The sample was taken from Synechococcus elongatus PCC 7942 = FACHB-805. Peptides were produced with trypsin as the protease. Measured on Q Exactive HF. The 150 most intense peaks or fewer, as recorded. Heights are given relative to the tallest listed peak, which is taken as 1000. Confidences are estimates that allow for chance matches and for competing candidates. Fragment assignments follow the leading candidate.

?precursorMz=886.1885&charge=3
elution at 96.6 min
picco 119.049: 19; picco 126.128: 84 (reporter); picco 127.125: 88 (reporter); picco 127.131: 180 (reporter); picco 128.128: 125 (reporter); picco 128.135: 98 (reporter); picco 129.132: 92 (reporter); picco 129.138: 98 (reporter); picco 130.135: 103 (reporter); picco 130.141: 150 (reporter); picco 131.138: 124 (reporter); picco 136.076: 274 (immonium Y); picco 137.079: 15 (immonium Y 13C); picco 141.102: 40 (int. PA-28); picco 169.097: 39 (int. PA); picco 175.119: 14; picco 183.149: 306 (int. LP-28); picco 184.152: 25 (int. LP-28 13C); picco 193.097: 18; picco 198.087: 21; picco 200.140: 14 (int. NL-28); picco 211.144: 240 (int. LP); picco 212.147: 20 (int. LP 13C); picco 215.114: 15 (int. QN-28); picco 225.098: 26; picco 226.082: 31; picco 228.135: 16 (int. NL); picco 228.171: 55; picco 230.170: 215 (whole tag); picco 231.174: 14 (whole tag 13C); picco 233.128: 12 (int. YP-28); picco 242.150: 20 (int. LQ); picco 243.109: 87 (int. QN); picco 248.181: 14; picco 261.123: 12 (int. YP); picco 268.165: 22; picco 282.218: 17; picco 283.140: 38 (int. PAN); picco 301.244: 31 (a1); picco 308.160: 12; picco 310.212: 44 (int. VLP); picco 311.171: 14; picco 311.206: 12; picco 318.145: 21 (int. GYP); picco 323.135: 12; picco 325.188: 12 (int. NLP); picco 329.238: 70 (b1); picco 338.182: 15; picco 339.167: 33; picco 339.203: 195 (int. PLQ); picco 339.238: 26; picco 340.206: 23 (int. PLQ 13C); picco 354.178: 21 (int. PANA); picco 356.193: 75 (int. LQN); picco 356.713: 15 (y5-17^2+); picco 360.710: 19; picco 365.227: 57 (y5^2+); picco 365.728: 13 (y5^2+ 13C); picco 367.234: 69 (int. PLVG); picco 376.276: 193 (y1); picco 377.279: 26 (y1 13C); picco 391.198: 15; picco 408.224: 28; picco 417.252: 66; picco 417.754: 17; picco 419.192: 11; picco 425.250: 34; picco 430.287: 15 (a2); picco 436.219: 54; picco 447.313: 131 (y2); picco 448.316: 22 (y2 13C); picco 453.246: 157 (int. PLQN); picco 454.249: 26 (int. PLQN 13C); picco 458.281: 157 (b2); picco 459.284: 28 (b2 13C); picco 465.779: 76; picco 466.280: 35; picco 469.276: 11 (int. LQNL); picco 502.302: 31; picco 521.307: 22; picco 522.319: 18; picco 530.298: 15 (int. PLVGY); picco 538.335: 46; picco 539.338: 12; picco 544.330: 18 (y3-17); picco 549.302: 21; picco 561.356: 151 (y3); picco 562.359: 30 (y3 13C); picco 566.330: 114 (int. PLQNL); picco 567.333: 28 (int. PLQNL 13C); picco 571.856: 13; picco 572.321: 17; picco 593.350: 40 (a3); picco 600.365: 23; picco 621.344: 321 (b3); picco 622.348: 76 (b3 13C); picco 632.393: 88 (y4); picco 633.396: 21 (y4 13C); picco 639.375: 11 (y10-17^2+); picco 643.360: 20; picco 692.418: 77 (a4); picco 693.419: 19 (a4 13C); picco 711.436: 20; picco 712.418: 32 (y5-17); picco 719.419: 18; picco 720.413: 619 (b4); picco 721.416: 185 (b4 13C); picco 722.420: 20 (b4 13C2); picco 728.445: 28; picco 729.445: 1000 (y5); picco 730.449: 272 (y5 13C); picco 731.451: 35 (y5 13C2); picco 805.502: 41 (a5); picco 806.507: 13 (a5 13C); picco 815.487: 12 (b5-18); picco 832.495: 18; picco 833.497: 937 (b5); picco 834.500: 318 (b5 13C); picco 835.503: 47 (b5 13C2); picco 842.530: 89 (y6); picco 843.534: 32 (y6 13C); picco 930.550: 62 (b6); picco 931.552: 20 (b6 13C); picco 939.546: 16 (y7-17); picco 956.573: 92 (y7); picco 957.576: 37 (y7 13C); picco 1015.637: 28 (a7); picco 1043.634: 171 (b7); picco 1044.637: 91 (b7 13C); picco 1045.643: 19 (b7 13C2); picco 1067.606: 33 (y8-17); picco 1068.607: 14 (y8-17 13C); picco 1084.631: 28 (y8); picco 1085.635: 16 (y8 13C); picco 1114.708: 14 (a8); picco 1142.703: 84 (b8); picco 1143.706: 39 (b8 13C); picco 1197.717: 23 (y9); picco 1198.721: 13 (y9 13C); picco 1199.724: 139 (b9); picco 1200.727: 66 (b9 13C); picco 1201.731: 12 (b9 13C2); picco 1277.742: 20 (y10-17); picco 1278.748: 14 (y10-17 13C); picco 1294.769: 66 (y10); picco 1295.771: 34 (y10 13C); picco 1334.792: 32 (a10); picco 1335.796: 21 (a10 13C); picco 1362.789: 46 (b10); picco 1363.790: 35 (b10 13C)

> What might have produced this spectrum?
[+229.1629]-VEYVLPLVGYPLQNLPANAK[+229.1629] [0.99]

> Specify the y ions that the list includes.
y1, y2, y3, y4, y5, y6, y7, y8, y9 and y10.

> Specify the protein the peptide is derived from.
NAD(P)H-quinone oxidoreductase subunit N (ndhN, Q31L05), residues 85 to 104.

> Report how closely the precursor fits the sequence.
Compared with the calculated m/z (886.1875), the error amounts to +1.2 ppm.